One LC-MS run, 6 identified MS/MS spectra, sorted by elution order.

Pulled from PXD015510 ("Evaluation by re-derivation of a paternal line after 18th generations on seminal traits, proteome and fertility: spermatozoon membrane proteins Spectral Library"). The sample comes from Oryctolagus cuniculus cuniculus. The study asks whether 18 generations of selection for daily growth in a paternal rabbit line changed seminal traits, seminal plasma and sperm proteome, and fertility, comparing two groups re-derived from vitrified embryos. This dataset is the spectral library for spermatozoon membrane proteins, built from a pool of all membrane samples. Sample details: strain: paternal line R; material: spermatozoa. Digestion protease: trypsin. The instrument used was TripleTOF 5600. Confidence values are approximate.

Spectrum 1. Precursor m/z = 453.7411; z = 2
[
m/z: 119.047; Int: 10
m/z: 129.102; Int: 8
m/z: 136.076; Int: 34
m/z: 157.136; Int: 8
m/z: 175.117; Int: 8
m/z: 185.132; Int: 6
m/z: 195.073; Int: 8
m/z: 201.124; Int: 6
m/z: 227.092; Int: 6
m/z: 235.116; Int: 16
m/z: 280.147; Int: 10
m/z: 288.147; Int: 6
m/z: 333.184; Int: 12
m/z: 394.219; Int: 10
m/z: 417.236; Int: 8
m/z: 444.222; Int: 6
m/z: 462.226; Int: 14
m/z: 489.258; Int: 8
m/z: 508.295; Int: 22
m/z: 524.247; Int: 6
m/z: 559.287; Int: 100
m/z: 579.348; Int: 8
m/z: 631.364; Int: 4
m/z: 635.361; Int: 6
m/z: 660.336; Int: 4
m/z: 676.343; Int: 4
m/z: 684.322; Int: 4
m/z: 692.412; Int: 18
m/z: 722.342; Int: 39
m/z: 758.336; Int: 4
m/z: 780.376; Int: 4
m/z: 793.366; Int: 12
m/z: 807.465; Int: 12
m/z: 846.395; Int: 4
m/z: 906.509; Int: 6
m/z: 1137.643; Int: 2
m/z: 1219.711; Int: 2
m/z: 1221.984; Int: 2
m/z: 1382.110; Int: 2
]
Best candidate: LAYPESAR
Reliability: probable, 90%
Neutral mass: 905.468 Da
Marked peaks: imm. Y = 136.076 | a2 = 157.136 | y1 = 175.117 | b2 = 185.132 | y5++ = 280.147 | y3 = 333.184 | y4-H2O = 444.222 | y4 = 462.226 | y5 = 559.287 | y6 = 722.342 | y7 = 793.366

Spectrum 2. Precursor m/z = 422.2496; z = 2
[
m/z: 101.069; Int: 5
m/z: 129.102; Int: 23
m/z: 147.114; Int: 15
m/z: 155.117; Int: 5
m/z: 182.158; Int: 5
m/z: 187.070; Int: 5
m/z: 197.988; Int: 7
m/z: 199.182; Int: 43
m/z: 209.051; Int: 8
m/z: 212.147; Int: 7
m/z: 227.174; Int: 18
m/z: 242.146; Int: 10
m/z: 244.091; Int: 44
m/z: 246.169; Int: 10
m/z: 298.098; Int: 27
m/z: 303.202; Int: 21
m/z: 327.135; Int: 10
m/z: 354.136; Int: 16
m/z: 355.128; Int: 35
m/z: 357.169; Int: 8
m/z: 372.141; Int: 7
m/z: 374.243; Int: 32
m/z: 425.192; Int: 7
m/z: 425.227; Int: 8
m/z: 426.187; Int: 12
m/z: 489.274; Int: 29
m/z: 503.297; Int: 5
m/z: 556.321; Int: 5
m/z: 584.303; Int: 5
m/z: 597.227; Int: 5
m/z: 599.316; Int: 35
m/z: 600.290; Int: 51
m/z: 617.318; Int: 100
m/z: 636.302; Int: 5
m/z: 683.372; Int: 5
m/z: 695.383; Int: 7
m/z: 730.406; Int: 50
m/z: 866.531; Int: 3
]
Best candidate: LLQDAGVK
Reliability: secure, 99%
Neutral mass: 842.485 Da
Marked peaks: imm. Q = 101.069 | y1-H2O = 129.102 | y1 = 147.114 | internal DA = 187.070 | a2 = 199.182 | b2 = 227.174 | internal QD = 244.091 | y3 = 303.202 | y4 = 374.243 | y5 = 489.274 | y6-H2O = 599.316 | y6-NH3 = 600.290 | y6 = 617.318 | y7 = 730.406

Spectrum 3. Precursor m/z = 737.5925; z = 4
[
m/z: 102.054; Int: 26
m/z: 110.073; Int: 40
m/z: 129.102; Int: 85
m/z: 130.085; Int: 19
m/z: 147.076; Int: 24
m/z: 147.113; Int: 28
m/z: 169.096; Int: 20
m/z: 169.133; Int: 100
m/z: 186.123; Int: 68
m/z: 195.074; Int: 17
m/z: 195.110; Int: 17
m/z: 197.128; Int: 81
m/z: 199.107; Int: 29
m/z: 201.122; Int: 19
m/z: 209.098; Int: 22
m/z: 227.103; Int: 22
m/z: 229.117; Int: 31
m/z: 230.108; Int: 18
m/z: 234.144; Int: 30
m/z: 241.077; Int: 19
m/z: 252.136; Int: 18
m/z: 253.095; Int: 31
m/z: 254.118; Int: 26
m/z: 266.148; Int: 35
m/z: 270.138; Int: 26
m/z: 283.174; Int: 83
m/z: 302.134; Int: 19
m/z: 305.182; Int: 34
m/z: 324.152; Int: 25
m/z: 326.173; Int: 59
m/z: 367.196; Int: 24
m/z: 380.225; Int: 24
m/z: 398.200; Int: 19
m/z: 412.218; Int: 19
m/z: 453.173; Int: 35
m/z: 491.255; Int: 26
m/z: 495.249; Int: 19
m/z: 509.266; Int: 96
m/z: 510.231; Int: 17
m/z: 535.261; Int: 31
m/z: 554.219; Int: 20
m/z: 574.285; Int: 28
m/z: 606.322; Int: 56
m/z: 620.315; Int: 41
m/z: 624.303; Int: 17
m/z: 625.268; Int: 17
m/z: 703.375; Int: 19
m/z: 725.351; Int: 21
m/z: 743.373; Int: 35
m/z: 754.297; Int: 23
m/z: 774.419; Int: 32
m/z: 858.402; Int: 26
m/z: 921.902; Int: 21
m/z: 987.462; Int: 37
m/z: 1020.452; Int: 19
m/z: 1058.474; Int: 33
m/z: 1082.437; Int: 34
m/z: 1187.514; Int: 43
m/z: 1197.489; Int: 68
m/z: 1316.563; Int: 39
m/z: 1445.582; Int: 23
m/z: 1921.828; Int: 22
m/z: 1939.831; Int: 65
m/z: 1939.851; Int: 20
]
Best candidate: SSPVEPGKPEPPATQEEEAEDHATEASK
Reliability: probable, 90%
Neutral mass: 2946.341 Da
Marked peaks: imm. E = 102.054 | imm. H = 110.073 | y1-H2O = 129.102 | y1-NH3 = 130.085 | a2 = 147.076 | y1 = 147.113 | y2 = 234.144 | b3-H2O = 254.118 | internal PPA = 266.148 | internal PGK = 283.174 | internal ATE = 302.134 | y3 = 305.182 | internal PVE = 326.173 | internal PPAT = 367.196 | internal EPGK = 412.218 | internal AEDH = 453.173 | internal PGKPEP = 606.322 | y7-H2O = 725.351 | y7 = 743.373 | y8 = 858.402 | y17++ = 921.902 | y10 = 1058.474 | y11 = 1187.514 | y12 = 1316.563 | y13 = 1445.582 | y18-H2O = 1921.828 | y18 = 1939.851

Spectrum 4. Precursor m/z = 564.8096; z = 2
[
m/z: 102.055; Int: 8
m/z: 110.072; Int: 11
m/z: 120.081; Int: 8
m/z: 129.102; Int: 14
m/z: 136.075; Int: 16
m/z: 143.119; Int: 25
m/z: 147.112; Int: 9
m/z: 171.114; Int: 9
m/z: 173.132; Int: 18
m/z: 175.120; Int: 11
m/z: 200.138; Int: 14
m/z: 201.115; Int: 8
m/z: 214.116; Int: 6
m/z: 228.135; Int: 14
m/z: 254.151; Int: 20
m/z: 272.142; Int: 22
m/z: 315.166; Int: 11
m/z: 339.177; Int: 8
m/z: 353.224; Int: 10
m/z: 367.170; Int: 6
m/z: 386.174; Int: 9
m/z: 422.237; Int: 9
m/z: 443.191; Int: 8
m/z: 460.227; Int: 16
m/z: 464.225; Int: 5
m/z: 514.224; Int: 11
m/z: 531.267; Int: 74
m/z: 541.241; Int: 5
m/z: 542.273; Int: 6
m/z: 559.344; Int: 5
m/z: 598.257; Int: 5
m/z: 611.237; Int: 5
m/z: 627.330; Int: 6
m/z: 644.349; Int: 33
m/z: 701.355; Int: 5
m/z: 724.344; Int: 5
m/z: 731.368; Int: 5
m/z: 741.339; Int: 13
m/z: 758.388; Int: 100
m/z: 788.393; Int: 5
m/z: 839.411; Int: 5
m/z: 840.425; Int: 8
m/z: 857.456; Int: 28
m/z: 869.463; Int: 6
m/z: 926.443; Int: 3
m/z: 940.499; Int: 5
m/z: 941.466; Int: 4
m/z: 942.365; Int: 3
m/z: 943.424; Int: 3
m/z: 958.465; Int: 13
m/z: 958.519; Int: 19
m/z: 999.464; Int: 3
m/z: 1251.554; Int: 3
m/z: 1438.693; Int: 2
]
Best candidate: GITVNIAGNNR
Reliability: secure, 99%
Neutral mass: 1127.605 Da
Marked peaks: a2 = 143.119 | b2 = 171.114 | y1 = 175.120 | internal NI-CO = 200.138 | internal NI = 228.135 | b3-H2O = 254.151 | internal TVN = 315.166 | b4-H2O = 353.224 | y3-NH3 = 386.174 | y4-NH3 = 443.191 | y4 = 460.227 | y5 = 531.267 | y6-NH3 = 627.330 | y6 = 644.349 | y7 = 758.388 | y8-NH3 = 840.425 | y8 = 857.456 | y9-H2O = 940.499 | y9-NH3 = 941.466 | y9 = 958.519

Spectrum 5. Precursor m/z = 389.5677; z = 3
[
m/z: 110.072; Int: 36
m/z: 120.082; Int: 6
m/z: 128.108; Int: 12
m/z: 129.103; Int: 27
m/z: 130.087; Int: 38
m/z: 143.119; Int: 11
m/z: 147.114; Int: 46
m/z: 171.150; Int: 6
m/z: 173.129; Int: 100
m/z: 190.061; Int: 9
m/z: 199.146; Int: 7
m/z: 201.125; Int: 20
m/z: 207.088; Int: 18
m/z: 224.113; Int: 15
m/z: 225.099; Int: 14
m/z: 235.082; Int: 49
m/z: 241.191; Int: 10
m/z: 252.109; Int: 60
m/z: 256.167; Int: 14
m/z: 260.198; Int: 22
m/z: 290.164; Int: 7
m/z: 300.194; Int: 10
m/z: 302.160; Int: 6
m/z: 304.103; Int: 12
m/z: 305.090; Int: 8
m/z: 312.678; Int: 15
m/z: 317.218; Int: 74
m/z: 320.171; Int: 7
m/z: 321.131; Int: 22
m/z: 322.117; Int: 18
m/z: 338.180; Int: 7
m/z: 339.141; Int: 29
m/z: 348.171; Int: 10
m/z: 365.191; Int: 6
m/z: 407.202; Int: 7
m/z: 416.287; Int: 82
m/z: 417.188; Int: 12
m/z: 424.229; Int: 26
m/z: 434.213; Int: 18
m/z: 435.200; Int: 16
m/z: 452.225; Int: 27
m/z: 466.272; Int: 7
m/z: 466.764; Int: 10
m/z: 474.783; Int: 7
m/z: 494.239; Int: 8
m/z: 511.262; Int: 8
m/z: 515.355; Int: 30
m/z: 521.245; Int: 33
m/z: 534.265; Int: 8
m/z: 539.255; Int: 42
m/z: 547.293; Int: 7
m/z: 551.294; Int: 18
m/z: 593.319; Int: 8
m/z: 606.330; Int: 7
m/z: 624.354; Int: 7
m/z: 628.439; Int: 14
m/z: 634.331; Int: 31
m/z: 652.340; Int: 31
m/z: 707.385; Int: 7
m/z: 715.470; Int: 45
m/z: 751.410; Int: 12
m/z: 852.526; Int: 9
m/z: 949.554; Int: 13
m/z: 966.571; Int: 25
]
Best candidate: SINHSLVVGLK
Reliability: secure, 99%
Neutral mass: 1165.681 Da
Marked peaks: imm. H = 110.072 | y1-H2O = 129.103 | y1-NH3 = 130.087 | y1 = 147.114 | internal VV-CO = 171.150 | a2 = 173.129 | internal VV = 199.146 | b2 = 201.125 | internal HS-H2O = 207.088 | internal NH-CO = 224.113 | internal HS = 225.099 | internal NH = 252.109 | internal VVG = 256.167 | y2 = 260.198 | y3-NH3 = 300.194 | y3 = 317.218 | internal HSL-H2O = 320.171 | internal NHS-H2O = 321.131 | internal HSL = 338.180 | internal NHS = 339.141 | internal INH = 365.191 | y4 = 416.287 | a4 = 424.229 | b4-H2O = 434.213 | b4-NH3 = 435.200 | b4 = 452.225 | y9-H2O++ = 474.783 | a5 = 511.262 | y5 = 515.355 | b5-H2O = 521.245 | b5 = 539.255 | y6 = 628.439 | b6-H2O = 634.331 | b6 = 652.340 | y7 = 715.470 | b7 = 751.410 | y8 = 852.526 | y9-NH3 = 949.554 | y9 = 966.571

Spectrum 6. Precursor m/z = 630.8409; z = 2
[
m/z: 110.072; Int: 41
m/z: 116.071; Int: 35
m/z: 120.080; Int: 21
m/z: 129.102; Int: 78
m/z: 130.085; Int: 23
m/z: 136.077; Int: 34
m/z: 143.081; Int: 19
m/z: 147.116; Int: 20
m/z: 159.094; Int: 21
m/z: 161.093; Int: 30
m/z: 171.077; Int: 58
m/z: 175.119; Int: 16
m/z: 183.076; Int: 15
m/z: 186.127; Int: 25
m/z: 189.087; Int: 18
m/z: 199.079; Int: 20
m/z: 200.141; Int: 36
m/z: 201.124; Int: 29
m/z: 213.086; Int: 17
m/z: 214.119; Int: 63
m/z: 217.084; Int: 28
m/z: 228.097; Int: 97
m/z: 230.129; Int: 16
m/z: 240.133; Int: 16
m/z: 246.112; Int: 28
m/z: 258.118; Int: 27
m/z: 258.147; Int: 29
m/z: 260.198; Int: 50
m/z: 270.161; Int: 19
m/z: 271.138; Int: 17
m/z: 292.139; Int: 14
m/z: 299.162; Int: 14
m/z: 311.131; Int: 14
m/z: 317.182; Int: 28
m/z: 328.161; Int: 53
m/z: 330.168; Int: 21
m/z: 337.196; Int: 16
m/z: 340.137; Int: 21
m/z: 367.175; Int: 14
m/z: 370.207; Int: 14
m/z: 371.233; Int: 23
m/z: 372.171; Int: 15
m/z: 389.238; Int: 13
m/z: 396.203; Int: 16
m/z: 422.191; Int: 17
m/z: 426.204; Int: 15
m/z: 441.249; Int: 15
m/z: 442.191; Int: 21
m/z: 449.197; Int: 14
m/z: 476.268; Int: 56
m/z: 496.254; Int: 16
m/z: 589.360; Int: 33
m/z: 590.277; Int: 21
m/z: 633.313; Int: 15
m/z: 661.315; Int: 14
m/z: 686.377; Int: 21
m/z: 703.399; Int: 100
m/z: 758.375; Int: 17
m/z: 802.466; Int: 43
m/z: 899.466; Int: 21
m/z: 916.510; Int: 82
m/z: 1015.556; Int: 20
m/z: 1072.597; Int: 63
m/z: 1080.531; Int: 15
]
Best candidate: STGVNVNISELK
Reliability: secure, 99%
Neutral mass: 1259.667 Da
Marked peaks: y1-H2O = 129.102 | y1-NH3 = 130.085 | a2 = 161.093 | b2-H2O = 171.077 | b2 = 189.087 | internal IS = 201.124 | internal VN = 214.119 | b3-H2O = 228.097 | internal TGV-H2O = 240.133 | b3 = 246.112 | internal TGV = 258.147 | y2 = 260.198 | internal GVN = 271.138 | internal NVN = 328.161 | internal ISE = 330.168 | internal GVNV = 370.207 | y3-H2O = 371.233 | y3 = 389.238 | internal NVNI = 441.249 | b5-NH3 = 442.191 | y4 = 476.268 | y5 = 589.360 | y6-NH3 = 686.377 | y6 = 703.399 | y7 = 802.466 | y8-NH3 = 899.466 | y8 = 916.510 | y10 = 1072.597